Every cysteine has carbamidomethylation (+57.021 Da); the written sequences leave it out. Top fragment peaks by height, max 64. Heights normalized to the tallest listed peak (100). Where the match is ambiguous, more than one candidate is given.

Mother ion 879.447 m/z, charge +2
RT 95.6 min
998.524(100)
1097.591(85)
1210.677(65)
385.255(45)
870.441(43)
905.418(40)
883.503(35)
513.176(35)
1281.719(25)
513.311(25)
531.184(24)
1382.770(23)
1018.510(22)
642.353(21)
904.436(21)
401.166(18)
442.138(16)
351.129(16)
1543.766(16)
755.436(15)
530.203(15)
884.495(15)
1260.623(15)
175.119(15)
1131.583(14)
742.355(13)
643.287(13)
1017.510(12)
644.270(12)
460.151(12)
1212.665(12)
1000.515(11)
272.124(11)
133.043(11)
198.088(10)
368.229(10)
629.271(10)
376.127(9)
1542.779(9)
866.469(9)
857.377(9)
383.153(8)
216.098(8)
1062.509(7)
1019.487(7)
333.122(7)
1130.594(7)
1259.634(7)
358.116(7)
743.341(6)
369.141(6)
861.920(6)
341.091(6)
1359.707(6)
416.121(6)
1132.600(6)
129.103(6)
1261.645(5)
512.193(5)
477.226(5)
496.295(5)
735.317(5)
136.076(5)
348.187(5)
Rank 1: QSCTALVDQLEQPIR
Posterior probability: 0.99
PTMs: only the fixed ones; Elemental formula: C73H124N22O26S; Calculated mass: 1756.8778 Da; Intensity explained: 64%; Backbone bonds with an ion: 12 of 14; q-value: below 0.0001; Organism: Bacillus atrophaeus; Order taken from the database: Q1-S2, P13-I14
Identified fragments:
998.524(100) y8
1097.591(85) y9
1210.677(65) y10
385.255(45) y3
870.441(43) precursor-H2O^2
905.418(40) unknown
883.503(35) y7
513.176(35) unknown
1281.719(25) y11
513.311(25) y4
531.184(24) b5-NH3
1382.770(23) y12
1018.510(22) unknown
642.353(21) y5
904.436(21) unknown
401.166(18) unknown
442.138(16) unknown
351.129(16) unknown
1543.766(16) unknown
755.436(15) y6
530.203(15) b5-H2O
884.495(15) unknown
1260.623(15) unknown
175.119(15) y1
1131.583(14) unknown
742.355(13) b7-H2O
643.287(13) b6-H2O
1017.510(12) unknown
644.270(12) b6-NH3
460.151(12) b4-NH3
1212.665(12) unknown
1000.515(11) unknown
272.124(11) unknown
133.043(11) immonium C(cam)
198.088(10) b2-H2O
368.229(10) y3-NH3
629.271(10) unknown
376.127(9) b3
1542.779(9) y13
866.469(9) y7-NH3
857.377(9) b8-H2O
383.153(8) unknown
216.098(8) b2
1062.509(7) unknown
1019.487(7) unknown
333.122(7) internal CTA
1130.594(7) unknown
1259.634(7) unknown
358.116(7) b3-H2O
743.341(6) b7-NH3
369.141(6) unknown
861.920(6) unknown
341.091(6) unknown
1359.707(6) unknown
416.121(6) unknown
1132.600(6) unknown
129.103(6) unknown
1261.645(5) unknown
512.193(5) unknown
477.226(5) unknown
496.295(5) y4-NH3
735.317(5) unknown
136.076(5) unknown
348.187(5) unknown
Probable second peptide in the scan: VGDEVEIIGLQEENSK, charge 2, m/z 879.94; its peaks: 272.12: b3, 348.19: y3, 401.17: b4, 477.23: y4, 904.44: y8

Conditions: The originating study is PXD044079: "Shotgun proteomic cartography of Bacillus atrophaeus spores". The sample originates from Bacillus atrophaeus ATCC 9372. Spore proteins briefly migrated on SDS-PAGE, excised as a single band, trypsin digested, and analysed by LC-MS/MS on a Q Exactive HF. Conditions of this sample: strain: ATCC 9372; material: spores; extract: SDS-PAGE single band, trypsin digest. Proteins were proteolysed with trypsin. What were the spectra measured on? Q Exactive HF.